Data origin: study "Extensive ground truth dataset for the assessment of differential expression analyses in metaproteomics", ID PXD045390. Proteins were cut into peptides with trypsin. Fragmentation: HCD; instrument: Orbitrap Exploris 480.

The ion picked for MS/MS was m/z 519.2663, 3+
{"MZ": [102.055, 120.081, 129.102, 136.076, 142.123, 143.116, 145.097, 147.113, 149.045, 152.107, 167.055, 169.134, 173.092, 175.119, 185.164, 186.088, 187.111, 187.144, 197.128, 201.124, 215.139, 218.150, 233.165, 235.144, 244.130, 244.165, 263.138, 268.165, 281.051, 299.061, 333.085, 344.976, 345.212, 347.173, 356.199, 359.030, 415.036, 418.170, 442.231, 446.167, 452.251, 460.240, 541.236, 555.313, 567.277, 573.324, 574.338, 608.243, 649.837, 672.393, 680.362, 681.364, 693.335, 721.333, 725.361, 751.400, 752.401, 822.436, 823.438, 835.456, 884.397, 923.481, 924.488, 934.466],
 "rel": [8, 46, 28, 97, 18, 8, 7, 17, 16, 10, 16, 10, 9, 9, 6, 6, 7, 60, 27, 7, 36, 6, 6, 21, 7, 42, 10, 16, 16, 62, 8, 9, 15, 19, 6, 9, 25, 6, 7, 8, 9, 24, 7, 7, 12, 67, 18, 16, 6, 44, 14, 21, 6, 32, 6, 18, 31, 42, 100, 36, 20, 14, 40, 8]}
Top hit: FKDC(+57.02)GIYVLDTPK (0.99)
Formula: C71H110N16O21S | Calculated monoisotopic mass: 1554.7752 Da | Precursor mass error: +1.2 ppm | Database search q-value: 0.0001 | Neutral mass: 1554.777 Da | Stretches of unproven order: F1-G5
Fragment assignments: 147.113 y1, 244.165 y2, 345.212 y3, 460.240 y4, 573.324 y5, 672.393 y6, 835.456 y7, 608.243 b5, 721.333 b6, 884.397 b7, 129.102 y1-H2O, 442.231 y4-H2O, 555.313 y5-H2O, 693.335 a6, 333.085 internal-DC(+57.02)G, 446.167 internal-DC(+57.02)GI, 120.081 imm. F, 136.076 imm. Y
Probable second peptide in the scan: LTAALDSFAK, 2+, precursor 518.79. Ions: 215.139 b2, 218.150 y2, 452.251 y4, 567.277 y5, 680.362 y6, 751.400 y7, 822.436 y8, 923.481 y9